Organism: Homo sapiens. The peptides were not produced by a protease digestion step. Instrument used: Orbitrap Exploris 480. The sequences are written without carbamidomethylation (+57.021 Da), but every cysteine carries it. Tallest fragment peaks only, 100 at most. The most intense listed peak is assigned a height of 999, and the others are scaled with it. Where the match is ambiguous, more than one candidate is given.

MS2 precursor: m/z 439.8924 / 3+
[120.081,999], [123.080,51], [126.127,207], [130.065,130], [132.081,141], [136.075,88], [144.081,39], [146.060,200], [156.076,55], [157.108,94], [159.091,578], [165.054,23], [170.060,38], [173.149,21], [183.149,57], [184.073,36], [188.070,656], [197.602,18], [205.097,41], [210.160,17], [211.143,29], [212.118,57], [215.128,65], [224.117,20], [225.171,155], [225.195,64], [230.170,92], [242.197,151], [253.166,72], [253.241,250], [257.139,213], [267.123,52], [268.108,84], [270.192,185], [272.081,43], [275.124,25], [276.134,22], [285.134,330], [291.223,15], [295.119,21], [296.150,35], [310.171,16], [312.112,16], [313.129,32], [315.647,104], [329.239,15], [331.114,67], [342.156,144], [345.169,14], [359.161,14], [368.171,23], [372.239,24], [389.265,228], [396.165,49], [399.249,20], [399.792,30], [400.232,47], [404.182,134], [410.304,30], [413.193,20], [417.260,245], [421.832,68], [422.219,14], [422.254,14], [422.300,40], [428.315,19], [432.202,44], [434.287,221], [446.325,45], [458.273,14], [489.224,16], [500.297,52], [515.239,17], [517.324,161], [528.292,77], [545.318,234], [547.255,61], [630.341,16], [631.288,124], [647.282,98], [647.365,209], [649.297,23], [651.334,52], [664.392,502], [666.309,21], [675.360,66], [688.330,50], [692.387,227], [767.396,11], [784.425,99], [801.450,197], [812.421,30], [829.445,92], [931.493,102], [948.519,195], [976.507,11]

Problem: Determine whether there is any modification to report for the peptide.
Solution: No modifications to list.

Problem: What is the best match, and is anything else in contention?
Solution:
1. RLFQFHFHW (prob. 99%)

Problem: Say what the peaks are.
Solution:
  120.081 imm(F)
  159.091 imm(W)
  205.097 y1
  242.197 a2
  253.166 b2-17
  270.192 b2
  342.156 y2
  389.265 a3
  399.249 b3-18
  400.232 b3-17
  413.193 internal QFH
  417.260 b3
  432.202 internal FHF
  489.224 y3
  517.324 a4
  528.292 b4-17
  545.318 b4
  664.392 a5
  675.360 b5-17
  692.387 b5
  801.450 a6
  812.421 b6-17
  829.445 b6
  948.519 a7
  976.507 b7

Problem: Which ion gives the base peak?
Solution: At m/z 120.081 the ion is imm(F), which denotes the immonium ion of phenylalanine.